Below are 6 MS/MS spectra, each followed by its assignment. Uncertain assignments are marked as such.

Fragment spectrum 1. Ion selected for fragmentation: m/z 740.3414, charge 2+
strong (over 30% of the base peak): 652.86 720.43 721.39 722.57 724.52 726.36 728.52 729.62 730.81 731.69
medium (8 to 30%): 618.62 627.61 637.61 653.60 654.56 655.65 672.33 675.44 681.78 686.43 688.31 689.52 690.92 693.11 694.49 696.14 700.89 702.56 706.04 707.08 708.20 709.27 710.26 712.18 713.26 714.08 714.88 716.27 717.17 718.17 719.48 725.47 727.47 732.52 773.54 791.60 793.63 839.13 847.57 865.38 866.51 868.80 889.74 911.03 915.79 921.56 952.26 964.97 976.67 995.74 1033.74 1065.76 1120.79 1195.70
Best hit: NEEMSTVELSGGAR, fairly confident
Mods: none
Molecular formula: C58H98N18O25S
Precursor error: +0.8 ppm
Explained intensity: 8%
Measured neutral mass: 1478.668 Da
Assigned peaks: y7 = 689.52, precursor-H2O^2+ = 731.69, y10 = 976.67

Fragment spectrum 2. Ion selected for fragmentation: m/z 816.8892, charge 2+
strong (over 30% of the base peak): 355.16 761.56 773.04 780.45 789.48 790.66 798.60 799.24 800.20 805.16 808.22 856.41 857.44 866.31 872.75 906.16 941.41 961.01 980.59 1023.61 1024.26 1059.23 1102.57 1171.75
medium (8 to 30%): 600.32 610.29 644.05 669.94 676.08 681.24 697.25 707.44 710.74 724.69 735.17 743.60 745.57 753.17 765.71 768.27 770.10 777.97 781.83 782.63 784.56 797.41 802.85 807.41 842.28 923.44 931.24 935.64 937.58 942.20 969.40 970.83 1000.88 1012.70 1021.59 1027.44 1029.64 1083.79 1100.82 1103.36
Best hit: NTVFAFSNAATQM(+15.99)SK, fairly confident
Mods: oxidation on M13
Molecular formula: C70H109N19O24S
Precursor error: +1.5 ppm
Explained intensity: 14%
Measured neutral mass: 1631.764 Da
Assigned peaks: y5 = 610.29, y6 = 681.24, precursor-H2O^2+ = 808.22, y8 = 866.31, b9-NH3 or y9-H2O = 935.64, b10 = 1023.61, y10 = 1100.82, y11 = 1171.75

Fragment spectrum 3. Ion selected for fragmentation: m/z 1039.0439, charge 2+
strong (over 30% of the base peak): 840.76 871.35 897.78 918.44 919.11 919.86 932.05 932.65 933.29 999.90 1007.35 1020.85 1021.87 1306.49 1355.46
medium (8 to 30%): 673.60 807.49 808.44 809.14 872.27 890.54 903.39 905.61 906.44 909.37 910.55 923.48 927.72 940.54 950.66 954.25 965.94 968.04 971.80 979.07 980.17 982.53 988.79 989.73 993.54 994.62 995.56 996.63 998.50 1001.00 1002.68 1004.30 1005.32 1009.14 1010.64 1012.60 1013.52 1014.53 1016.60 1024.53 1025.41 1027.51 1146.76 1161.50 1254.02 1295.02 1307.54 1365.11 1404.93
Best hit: AVLNPM(+15.99)AAM(+15.99)FGGIVGQEVLK, fairly confident
Mods: oxidation on M6 and oxidation on M9
Molecular formula: C92H153N23O27S2
Precursor error: -0.7 ppm
Explained intensity: 11%
Measured neutral mass: 2076.073 Da
Assigned peaks: y16^2+ = 840.76, y17^2+ = 897.78, a9 = 903.39, y18^2+ = 954.25, y11 = 1146.76

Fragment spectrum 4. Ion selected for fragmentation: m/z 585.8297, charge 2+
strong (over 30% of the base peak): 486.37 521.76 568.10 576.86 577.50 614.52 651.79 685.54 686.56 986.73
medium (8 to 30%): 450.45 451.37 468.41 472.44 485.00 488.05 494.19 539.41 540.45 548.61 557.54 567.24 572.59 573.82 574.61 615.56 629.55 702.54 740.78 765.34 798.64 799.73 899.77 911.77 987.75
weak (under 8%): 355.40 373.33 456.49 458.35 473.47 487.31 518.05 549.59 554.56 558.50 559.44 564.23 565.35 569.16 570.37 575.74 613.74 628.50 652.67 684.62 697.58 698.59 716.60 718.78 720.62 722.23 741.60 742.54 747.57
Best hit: LASTIAYYLR, confident
Mods: none
Molecular formula: C55H87N13O15
Precursor error: +0.3 ppm
Explained intensity: 53%
Measured neutral mass: 1169.645 Da
Assigned peaks: b4-H2O = 355.40, b4 = 373.33, y7^2+ = 450.45, y3 = 451.37, b5-H2O = 468.41, b5 = 486.37, b5 isotope = 487.31, y8^2+ = 494.19, b6-H2O = 539.41, b6 = 557.54, b6 isotope = 558.50, precursor-H2O^2+ = 576.86, y4 = 614.52, y4 isotope = 615.56, y5 = 685.54, y5 isotope = 686.56, b7-H2O = 702.54, b7 = 720.62, y6 = 798.64, y6 isotope = 799.73, y7 = 899.77, y8 = 986.73, y8 isotope = 987.75

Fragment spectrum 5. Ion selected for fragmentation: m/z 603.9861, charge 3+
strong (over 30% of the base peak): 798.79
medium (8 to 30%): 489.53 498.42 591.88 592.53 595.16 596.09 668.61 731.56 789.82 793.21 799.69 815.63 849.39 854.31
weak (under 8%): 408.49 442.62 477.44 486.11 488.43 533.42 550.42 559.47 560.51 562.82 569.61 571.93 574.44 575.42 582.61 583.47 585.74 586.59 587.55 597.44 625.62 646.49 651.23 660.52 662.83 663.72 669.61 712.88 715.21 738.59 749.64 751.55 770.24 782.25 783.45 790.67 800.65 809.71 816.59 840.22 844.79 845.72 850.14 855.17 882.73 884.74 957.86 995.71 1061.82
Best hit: LTGDVISHTAFGTSYLK, leaning; or ITGDVISHTAFGTSYLK, doubtful
Measured neutral mass: 1808.936 Da
Assigned peaks for the first candidate: b10-H2O^2+ = 489.53, b10^2+ = 498.42, y6 = 668.61, y6 isotope = 669.61, y15-H2O^2+ = 789.82, y15^2+ = 798.79, y7 = 815.63, y7 isotope = 816.59, y16^2+ = 849.39, b10 = 995.71

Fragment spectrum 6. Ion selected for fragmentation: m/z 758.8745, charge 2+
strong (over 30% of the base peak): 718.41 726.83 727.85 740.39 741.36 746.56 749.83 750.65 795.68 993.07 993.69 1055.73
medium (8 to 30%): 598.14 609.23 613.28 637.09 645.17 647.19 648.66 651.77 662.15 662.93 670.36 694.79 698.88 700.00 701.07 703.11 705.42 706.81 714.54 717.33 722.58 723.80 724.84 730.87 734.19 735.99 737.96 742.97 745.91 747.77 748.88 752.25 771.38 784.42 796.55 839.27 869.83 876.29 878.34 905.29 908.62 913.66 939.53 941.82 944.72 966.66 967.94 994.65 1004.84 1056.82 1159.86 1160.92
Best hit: TNM(+15.99)VM(+15.99)IFGEITTK, fairly confident
Mods: oxidation on M3 and oxidation on M5
Molecular formula: C65H109N15O22S2
Precursor error: +2.1 ppm
Explained intensity: 20%
Measured neutral mass: 1515.734 Da
Assigned peaks: b5 = 609.23, y6 = 648.66, b6 = 722.58, precursor-H2O^2+ = 749.83, y7 = 795.68, y7 isotope = 796.55, y8 or b8-H2O = 908.62, y9 = 1055.73, y9 isotope = 1056.82

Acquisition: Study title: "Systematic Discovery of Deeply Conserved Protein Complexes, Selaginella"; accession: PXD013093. Taxon: Selaginella moellendorffii. Digestion of the proteins employed trypsin. The mass spectrometer used for acquisition was Orbitrap Fusion Lumos. The fragment scans are low resolution (about ±0.5 m/z).